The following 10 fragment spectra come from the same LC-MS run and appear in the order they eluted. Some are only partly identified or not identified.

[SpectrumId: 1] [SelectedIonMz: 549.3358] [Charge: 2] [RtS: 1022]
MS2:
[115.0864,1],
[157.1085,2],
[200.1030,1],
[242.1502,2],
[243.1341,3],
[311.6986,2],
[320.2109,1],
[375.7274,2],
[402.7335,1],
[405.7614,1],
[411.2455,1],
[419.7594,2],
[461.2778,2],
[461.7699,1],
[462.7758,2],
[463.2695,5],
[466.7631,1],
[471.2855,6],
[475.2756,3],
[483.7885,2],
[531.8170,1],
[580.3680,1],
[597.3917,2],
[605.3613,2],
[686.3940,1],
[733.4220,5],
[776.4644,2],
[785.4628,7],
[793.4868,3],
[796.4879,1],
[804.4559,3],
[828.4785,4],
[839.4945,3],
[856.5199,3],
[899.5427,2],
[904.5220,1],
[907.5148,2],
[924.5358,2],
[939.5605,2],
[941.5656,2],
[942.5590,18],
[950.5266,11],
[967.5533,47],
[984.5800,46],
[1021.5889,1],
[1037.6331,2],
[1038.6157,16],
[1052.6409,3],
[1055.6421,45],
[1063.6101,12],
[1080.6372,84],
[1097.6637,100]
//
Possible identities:
1) RRVARQAQL [90%]
Neutral mass: 1096.657 Da
Explained peaks: 242.15 -> y2-H2O, 243.13 -> y2-NH3, 311.70 -> b5-NH3^2, 320.21 -> b5^2, 375.73 -> b6-NH3^2, 411.25 -> b7-NH3^2, 419.76 -> b7^2, 462.78 -> y8-NH3^2, 471.29 -> y8^2, 475.28 -> b8-NH3^2, 483.79 -> b8^2, 686.39 -> y6, 785.46 -> y7, 924.54 -> y8-NH3, 941.57 -> y8, 1097.66 -> prec

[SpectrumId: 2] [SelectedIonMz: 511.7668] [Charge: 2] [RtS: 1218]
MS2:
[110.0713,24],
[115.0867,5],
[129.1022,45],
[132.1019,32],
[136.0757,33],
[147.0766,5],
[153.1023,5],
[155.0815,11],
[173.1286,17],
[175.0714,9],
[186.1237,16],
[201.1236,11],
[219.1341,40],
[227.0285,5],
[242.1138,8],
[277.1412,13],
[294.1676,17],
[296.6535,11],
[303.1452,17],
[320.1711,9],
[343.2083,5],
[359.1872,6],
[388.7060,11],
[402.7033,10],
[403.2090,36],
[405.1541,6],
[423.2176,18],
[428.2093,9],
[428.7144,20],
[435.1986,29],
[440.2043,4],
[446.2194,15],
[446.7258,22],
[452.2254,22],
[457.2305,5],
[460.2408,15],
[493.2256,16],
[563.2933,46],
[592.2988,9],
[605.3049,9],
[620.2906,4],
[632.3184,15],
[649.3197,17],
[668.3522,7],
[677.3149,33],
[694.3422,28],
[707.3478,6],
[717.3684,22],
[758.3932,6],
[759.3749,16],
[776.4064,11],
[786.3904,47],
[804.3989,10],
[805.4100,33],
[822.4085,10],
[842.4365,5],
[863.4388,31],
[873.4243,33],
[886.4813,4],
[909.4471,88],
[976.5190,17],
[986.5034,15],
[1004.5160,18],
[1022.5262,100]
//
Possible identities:
1) YRDKPGSSL [99%]
Neutral mass: 1021.519 Da
Explained peaks: 132.10 -> y1, 136.08 -> imm. Y, 201.12 -> y2-H2O, 219.13 -> y2, 242.11 -> PGS internal, 303.15 -> b2-NH3, 320.17 -> b2, 359.19 -> b6^2, 402.70 -> b7^2, 435.20 -> b3, 446.22 -> b8^2, 460.24 -> y5, 563.29 -> b4, 717.37 -> b6, 776.41 -> a7, 786.39 -> b7-H2O, 804.40 -> b7, 842.44 -> y8-NH3, 873.42 -> b8-H2O, 1022.53 -> prec

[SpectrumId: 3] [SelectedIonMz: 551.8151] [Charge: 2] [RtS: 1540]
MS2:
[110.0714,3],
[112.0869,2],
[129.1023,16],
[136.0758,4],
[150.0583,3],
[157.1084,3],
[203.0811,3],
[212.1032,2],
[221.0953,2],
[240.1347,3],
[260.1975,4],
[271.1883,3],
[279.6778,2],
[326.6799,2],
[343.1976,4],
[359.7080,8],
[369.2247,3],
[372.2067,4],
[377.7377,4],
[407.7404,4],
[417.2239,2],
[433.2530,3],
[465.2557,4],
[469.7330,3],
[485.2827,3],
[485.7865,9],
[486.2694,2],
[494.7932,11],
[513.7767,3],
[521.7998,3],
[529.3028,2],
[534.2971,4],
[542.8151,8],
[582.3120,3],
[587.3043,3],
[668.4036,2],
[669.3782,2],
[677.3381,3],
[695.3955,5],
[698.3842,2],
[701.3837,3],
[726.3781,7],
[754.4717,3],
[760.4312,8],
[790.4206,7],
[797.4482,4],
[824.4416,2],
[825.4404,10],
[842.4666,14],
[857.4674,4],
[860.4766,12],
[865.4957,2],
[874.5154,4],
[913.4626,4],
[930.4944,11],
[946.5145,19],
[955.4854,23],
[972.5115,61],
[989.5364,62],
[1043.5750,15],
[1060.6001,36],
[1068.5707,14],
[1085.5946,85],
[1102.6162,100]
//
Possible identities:
1) RRFGSRPNL [90%]
Neutral mass: 1101.616 Da
Explained peaks: 112.09 -> imm. R-NH3, 343.20 -> y3, 372.21 -> b6-NH3^2, 465.26 -> y8-NH3^2, 486.27 -> b8^2, 542.82 -> prec-H2O^2, 587.30 -> b5-NH3, 760.43 -> b6, 790.42 -> y7, 946.51 -> y8, 1102.62 -> prec

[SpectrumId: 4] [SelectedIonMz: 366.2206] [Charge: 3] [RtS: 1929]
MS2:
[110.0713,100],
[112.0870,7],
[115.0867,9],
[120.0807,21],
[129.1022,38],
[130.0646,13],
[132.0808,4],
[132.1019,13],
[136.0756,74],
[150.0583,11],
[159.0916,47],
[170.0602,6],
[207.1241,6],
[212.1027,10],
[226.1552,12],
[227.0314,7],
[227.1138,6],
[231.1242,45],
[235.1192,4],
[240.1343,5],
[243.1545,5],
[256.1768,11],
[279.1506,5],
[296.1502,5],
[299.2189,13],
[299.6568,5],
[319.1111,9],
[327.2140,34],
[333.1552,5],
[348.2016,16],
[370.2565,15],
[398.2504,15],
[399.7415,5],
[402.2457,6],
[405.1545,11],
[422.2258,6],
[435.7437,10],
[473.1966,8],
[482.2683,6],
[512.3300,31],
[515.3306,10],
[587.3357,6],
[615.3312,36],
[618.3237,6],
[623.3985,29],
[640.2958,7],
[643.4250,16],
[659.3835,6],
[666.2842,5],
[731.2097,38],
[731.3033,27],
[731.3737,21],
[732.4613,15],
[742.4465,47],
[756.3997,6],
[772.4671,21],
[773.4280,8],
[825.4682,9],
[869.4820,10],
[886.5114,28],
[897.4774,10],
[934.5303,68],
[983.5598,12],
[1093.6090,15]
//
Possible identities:
1) IPNEKIRNI [90%]
Neutral mass: 1095.640 Da
Explained peaks: 112.09 -> imm. R-NH3, 132.10 -> y1, 402.25 -> y3, 515.33 -> y4, 643.43 -> y5, 772.47 -> y6, 869.48 -> y7-NH3, 886.51 -> y7, 983.56 -> y8

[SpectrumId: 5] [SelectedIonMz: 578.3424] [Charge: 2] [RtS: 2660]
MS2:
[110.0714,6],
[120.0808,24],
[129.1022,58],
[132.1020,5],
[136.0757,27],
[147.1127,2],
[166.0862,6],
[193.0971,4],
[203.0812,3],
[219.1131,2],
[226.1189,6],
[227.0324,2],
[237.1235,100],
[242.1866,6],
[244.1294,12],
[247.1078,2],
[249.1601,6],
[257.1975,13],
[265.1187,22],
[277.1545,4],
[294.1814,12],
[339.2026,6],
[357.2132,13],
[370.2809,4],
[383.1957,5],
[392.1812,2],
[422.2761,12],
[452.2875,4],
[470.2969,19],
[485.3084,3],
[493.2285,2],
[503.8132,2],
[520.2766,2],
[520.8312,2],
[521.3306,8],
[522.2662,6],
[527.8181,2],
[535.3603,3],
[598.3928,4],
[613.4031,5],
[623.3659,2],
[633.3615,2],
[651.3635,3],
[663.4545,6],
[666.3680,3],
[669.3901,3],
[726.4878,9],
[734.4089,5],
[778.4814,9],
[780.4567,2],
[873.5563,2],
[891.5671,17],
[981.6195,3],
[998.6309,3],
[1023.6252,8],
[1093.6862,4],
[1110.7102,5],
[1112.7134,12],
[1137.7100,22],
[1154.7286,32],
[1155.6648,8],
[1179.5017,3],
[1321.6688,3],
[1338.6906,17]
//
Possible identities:
1) TYLDKIKKF [99%]
Neutral mass: 1154.670 Da
Explained peaks: 120.08 -> imm. F, 136.08 -> imm. Y, 166.09 -> y1, 237.12 -> a2, 242.19 -> KI internal, 244.13 -> DK internal, 247.11 -> b2-H2O, 257.20 -> KK internal, 265.12 -> b2, 277.15 -> y2-NH3, 294.18 -> y2, 357.21 -> LDK internal, 370.28 -> KIK internal, 392.18 -> YLD internal, 422.28 -> y3, 470.30 -> LDKI internal, 485.31 -> DKIK internal, 493.23 -> b4, 520.28 -> YLDK internal, 527.82 -> y8^2, 535.36 -> y4, 663.45 -> y5, 734.41 -> b6, 778.48 -> y6, 873.56 -> y7-H2O, 891.57 -> y7

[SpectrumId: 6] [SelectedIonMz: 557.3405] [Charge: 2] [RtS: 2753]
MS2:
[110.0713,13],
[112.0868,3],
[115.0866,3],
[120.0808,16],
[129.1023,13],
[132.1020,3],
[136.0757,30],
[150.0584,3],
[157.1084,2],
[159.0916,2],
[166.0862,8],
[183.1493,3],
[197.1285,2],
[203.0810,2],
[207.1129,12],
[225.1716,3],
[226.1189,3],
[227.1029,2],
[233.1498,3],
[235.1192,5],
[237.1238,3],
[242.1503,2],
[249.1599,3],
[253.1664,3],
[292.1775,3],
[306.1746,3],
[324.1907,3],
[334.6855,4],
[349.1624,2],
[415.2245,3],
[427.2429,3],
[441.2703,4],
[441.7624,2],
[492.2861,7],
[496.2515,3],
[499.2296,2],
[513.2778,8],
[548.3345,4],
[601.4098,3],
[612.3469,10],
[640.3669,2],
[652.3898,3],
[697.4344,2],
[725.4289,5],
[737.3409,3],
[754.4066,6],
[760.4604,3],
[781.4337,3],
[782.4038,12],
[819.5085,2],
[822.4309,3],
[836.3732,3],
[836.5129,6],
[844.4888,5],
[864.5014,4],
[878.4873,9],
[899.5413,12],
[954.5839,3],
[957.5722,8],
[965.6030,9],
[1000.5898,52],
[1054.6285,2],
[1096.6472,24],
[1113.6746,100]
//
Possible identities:
1) RLNEVIRTL [90%]
Neutral mass: 1112.666 Da
Explained peaks: 112.09 -> imm. R-NH3, 132.10 -> y1, 233.15 -> y2, 253.17 -> b2-NH3, 441.27 -> b7^2, 496.25 -> b4-NH3, 513.28 -> b4, 548.33 -> prec-H2O^2, 601.41 -> y5, 612.35 -> b5, 697.43 -> a6, 725.43 -> b6, 844.49 -> y7, 864.50 -> b7-NH3, 957.57 -> y8, 1113.67 -> prec

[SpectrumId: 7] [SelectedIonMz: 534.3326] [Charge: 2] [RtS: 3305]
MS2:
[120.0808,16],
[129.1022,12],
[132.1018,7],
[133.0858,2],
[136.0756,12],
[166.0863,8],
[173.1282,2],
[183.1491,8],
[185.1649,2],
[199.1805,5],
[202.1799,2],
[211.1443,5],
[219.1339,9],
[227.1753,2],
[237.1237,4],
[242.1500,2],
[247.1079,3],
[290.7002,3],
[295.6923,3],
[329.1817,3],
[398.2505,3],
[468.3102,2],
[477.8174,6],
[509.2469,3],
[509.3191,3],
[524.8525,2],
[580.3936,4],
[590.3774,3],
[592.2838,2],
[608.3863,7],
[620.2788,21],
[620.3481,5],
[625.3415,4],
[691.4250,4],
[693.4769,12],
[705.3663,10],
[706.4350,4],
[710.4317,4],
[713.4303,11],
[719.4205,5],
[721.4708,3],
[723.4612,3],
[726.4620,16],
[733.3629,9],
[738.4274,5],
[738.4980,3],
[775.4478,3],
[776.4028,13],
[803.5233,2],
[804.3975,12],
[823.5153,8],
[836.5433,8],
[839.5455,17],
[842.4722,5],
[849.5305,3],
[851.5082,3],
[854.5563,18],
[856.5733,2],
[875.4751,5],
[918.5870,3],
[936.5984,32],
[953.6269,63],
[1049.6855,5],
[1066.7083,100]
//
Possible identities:
1) LRQIPLQSL [75%]
Neutral mass: 1066.651 Da
Explained peaks: 132.10 -> y1, 219.13 -> y2, 295.69 -> b5-H2O^2, 329.18 -> y3-H2O, 398.25 -> b3, 580.39 -> a5, 590.38 -> b5-H2O, 608.39 -> b5, 693.48 -> a6, 721.47 -> b6, 849.53 -> b7

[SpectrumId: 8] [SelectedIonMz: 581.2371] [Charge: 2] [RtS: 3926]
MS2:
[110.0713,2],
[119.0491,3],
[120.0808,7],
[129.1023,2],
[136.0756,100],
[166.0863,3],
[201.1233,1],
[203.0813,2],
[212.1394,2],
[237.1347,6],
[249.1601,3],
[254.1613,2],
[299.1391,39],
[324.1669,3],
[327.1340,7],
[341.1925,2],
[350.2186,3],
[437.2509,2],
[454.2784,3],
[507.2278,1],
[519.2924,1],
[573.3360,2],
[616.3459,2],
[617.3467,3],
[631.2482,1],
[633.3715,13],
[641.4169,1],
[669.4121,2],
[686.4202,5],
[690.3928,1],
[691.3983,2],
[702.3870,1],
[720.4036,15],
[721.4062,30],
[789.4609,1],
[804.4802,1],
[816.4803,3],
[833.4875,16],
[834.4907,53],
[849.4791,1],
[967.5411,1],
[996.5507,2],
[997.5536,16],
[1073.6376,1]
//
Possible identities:
1) HYSENMFSF [80%]
Neutral mass: 1160.460 Da
Explained peaks: 110.07 -> imm. H, 120.08 -> imm. F, 136.08 -> imm. Y, 166.09 -> y1, 631.25 -> b5
Apparently also in the isolation window: YYISPRLTF [z=2] - 327.13 -> b2, 633.37 -> y5, 720.40 -> y6, 833.49 -> y7, 996.55 -> y8

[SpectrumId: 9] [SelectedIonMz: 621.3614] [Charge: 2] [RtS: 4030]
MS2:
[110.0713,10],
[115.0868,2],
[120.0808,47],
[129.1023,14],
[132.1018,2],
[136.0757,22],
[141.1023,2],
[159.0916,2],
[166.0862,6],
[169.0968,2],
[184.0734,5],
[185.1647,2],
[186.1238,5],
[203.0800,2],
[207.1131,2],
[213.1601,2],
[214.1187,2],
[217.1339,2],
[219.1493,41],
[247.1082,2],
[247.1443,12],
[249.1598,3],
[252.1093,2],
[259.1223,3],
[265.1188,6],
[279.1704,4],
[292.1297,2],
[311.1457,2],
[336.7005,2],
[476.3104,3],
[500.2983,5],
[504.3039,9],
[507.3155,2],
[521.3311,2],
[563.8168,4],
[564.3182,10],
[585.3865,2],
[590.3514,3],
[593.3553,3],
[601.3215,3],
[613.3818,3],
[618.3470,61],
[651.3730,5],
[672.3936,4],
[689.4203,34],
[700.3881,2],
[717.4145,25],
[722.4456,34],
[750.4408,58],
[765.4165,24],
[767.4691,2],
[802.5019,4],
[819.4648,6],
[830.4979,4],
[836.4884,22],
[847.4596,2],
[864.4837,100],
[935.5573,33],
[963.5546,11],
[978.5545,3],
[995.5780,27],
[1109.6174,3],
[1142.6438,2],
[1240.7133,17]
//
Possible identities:
1) VFPRLHNVLF [99%]
Neutral mass: 1240.708 Da
Explained peaks: 110.07 -> imm. H, 120.08 -> imm. F, 166.09 -> y1, 185.16 -> VL-CO internal, 186.12 -> NV-CO internal, 213.16 -> VL internal, 214.12 -> NV internal, 219.15 -> a2, 247.14 -> b2, 252.11 -> HN internal, 279.17 -> y2, 500.30 -> b4, 504.30 -> PRLH internal, 585.39 -> a5, 613.38 -> b5, 618.35 -> PRLHN internal, 717.41 -> PRLHNV internal, 722.45 -> a6, 750.44 -> b6, 836.49 -> a7, 847.46 -> b7-NH3, 864.48 -> b7, 935.56 -> a8, 963.55 -> b8, 978.55 -> y8-NH3, 995.58 -> y8, 1142.64 -> y9

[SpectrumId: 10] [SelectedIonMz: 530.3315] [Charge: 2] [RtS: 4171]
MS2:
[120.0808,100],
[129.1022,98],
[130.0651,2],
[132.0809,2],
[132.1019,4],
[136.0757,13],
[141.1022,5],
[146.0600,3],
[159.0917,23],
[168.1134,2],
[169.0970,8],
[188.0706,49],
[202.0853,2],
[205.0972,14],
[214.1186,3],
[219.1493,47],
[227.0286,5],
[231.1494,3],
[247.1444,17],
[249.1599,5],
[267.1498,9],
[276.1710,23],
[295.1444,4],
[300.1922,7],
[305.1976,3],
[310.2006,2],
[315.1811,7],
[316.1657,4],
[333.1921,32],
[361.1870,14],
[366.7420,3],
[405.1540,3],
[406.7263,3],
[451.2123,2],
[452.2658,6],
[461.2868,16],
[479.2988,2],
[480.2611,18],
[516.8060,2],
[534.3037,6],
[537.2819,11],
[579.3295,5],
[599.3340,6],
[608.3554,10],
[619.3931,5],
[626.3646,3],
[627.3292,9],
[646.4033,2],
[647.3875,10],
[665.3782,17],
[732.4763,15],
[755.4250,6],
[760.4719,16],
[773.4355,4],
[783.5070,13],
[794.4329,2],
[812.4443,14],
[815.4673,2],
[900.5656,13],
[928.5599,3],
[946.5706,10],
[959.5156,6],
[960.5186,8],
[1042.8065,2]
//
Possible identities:
1) IYTRLLPAL [90%]
Neutral mass: 1058.648 Da
Explained peaks: 132.10 -> y1, 136.08 -> imm. Y, 249.16 -> a2, 300.19 -> y3, 534.30 -> b4, 619.39 -> a5, 647.39 -> b5, 732.48 -> a6, 760.47 -> b6, 783.51 -> y7, 900.57 -> a8, 928.56 -> b8, 946.57 -> y8

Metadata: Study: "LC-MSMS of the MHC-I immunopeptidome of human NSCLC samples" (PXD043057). Source organism: Homo sapiens. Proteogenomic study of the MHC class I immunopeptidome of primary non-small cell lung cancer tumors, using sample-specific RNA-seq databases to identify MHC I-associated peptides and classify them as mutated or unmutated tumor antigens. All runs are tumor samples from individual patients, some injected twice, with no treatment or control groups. Experimental condition: material: lung tumor tissue; clinical group: non-small cell lung carcinoma; extract: MHC class I immunoprecipitation (W6/32), eluted peptides. Protease treatment was omitted before the peptides were measured. What were the spectra measured on? orbitrap.